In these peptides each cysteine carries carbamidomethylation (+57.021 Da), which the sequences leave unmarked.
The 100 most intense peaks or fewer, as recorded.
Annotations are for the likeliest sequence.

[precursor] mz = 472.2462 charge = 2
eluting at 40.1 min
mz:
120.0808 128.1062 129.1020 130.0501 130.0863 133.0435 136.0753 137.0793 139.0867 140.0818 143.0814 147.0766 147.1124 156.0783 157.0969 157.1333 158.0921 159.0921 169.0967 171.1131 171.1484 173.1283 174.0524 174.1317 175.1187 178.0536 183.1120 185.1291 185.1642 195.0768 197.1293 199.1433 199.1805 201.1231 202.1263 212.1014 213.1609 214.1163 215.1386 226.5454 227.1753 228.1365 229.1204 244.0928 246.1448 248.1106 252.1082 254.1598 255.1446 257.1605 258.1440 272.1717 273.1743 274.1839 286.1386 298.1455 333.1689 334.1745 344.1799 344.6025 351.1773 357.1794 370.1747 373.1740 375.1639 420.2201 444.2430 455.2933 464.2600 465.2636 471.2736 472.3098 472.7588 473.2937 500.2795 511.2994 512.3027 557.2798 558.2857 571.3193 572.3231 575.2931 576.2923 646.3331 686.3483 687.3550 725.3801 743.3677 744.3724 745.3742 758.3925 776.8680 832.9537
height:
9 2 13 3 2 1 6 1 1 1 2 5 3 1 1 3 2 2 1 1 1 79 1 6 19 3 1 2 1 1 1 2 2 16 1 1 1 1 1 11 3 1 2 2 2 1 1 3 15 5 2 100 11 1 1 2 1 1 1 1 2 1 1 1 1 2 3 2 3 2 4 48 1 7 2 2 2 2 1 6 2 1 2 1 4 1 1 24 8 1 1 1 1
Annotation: y1 +R = 175.12, y2 +P = 272.17, y4 +ID = 500.28, y5 +A = 571.32, y6 +N[+0.9840] = 686.35, y7 +G = 743.37, b2 +SL = 201.12, b3 +G = 258.14, b4 +N[+0.9840] = 373.17, y1-NH3 = 158.09, y2-H2O = 254.16, y2-NH3 = 255.14, y3-NH3 = 370.17, y8-NH3++ = 420.22, b2-H2O = 183.11, a2 = 173.13, int. AI-CO = 157.13, int. LG = 171.11, int. AI = 185.13, int. GN[+0.9840]A = 244.09, int. LGN[+0.9840] = 286.14, int. LGN[+0.9840]A = 357.18, a2 13C = 174.13, b2 13C = 202.13, y2 13C = 273.17, y5 13C = 572.32, y6 13C = 687.36, y7 13C = 744.37, y7 13C2 = 745.37
What it could be:
1. SLGN[+0.9840]AIDPR - 0.99
Mods: deamidation on N4; Formula: C39H66N12O15; Mass error: +0.8 ppm; Matched intensity: 62%; Bonds covered: 6 of 8; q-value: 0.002; Observed mass: 942.478 Da

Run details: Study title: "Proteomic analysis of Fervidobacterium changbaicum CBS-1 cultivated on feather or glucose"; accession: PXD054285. Sample origin: Fervidobacterium changbaicum. Sample conditions: strain: CBS-1; genome: CP026721. For digestion, trypsin was used. These spectra were measured on Orbitrap Exploris 480.